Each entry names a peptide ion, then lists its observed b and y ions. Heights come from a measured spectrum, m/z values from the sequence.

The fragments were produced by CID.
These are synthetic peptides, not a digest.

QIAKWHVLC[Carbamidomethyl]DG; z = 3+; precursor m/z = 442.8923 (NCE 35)
191.066 [381] y2
221.145 [2] b4++
242.150 [39] b2
313.187 [11] b3
314.184 [5] b5++
351.097 [190] y3
443.697 [1] y7++
464.181 [101] y4
488.790 [145] b8++
507.745 [25] y8++
543.263 [286] y9++
563.249 [41] y5
568.805 [515] b9++
599.805 [40] y10++
626.319 [999] b10++
627.361 [198] b5
700.308 [5] y6
764.420 [1] b6
863.489 [3] b7
886.388 [2] y7
976.573 [2] b8
1014.483 [1] y8

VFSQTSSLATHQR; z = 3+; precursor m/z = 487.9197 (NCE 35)
152.092 [1] y2++
175.119 [11] y1
220.622 [72] y3++
247.144 [640] b2
271.146 [28] y4++
303.178 [41] y2
306.664 [30] y5++
334.176 [49] b3
363.206 [22] y6++
406.722 [28] y7++
440.236 [49] y3
450.238 [141] y8++
462.235 [29] b4
500.762 [286] y9++
541.284 [70] y4
563.282 [17] b5
564.791 [246] y10++
580.291 [7] b11++
612.321 [54] y5
644.320 [5] b12++
650.314 [2] b6
681.842 [999] y12++
725.405 [9] y6
737.346 [28] b7
812.437 [8] y7
850.430 [3] b8
899.469 [11] y8
921.468 [1] b9
1000.517 [10] y9
1022.515 [1] b10
1128.576 [1] y10

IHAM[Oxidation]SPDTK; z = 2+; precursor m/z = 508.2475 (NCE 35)
147.113 [41] y1
235.115 [81] b4++
248.160 [519] y2
251.150 [551] b2
274.140 [19] y5++
278.631 [16] b5++
322.187 [135] b3
327.157 [13] b6++
347.657 [29] y6++
363.187 [71] y3
383.176 [34] y7++
384.671 [45] b7++
435.195 [50] b8++
451.705 [796] y8++
460.240 [212] y4
547.272 [151] y5
556.255 [121] b5
653.308 [82] b6
694.308 [153] y6
765.345 [999] y7
768.334 [724] b7
869.382 [97] b8
902.404 [30] y8

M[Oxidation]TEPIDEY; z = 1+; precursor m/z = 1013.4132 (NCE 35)
311.124 [2] y2
378.133 [59] b3
426.151 [17] y3
475.186 [14] b4
539.235 [4] y4
588.270 [111] b5
636.288 [999] y5
703.297 [116] b6
765.330 [75] y6
832.339 [412] b7
866.378 [3] y7

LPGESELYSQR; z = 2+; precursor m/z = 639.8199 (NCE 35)
211.144 [11] b2
268.166 [6] b3
303.178 [9] y2
333.682 [1] y5++
390.210 [82] y3
397.208 [35] b4
398.203 [5] y6++
484.240 [10] b5
506.241 [1] y8++
534.751 [5] y9++
553.273 [120] y4
583.278 [999] y10++
613.283 [35] b6
666.357 [85] y5
726.367 [26] b7
795.400 [59] y6
882.432 [177] y7
889.430 [28] b8
976.462 [3] b9
1011.474 [32] y8
1068.496 [163] y9
1104.521 [6] b10
1165.548 [27] y10

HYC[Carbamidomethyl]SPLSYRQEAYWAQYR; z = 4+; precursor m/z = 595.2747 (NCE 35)
175.119 [9] y1
231.084 [4] b3++
233.624 [19] y3++
269.143 [64] y4++
301.130 [8] b2
323.126 [60] b5++
338.182 [70] y2
362.182 [230] y5++
379.668 [49] b6++
388.847 [7] b9+++
423.184 [25] b7++
443.714 [91] y6++
461.160 [20] b3
466.241 [289] y3
474.547 [22] b11+++
479.233 [17] y7++
498.226 [110] b12+++
511.913 [6] y11+++
537.278 [478] y4
543.754 [40] y8++
548.192 [40] b4
552.581 [82] b13+++
614.607 [58] b14+++
638.286 [195] b15+++
639.980 [12] y15+++
645.245 [12] b5
680.972 [17] b16+++
685.834 [12] y10++
693.323 [5] y16+++
711.317 [110] b11++
723.357 [272] y5
735.327 [25] b17+++
746.836 [657] b12++
747.678 [314] y17+++
758.329 [31] b6
767.365 [26] y11++
810.881 [171] y12++
828.367 [999] b13++
845.361 [16] b7
867.423 [10] y13++
886.421 [66] y6
915.950 [9] y14++
921.407 [143] b14++
957.458 [32] y7
1020.955 [6] b16++
1086.500 [1] y8
1292.584 [1] b10

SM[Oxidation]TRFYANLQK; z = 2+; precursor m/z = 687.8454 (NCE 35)
235.075 [57] b2
275.171 [213] y2
320.150 [9] b5++
336.122 [74] b3
388.255 [194] y3
401.681 [52] b6++
437.200 [53] b7++
442.237 [43] y7++
492.223 [385] b4
494.221 [359] b8++
502.298 [225] y4
520.288 [56] y8++
550.763 [509] b9++
570.812 [232] y9++
573.336 [255] y5
614.793 [67] b10++
639.292 [242] b5
644.329 [471] y10++
736.399 [116] y6
802.355 [392] b6
873.392 [536] b7
883.467 [110] y7
987.435 [664] b8
1100.519 [999] b9
1140.616 [43] y9
1228.578 [960] b10

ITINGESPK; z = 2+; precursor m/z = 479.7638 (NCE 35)
147.113 [7] y1
215.139 [236] b2
244.166 [2] y2
259.134 [3] y5++
316.156 [2] y6++
328.223 [30] b3
331.198 [1] y3
372.698 [59] y7++
423.222 [7] y8++
442.266 [5] b4
460.240 [4] y4
499.287 [1] b5
517.262 [3] y5
631.305 [131] y6
715.362 [2] b7
744.389 [999] y7
812.415 [16] b8
845.436 [7] y8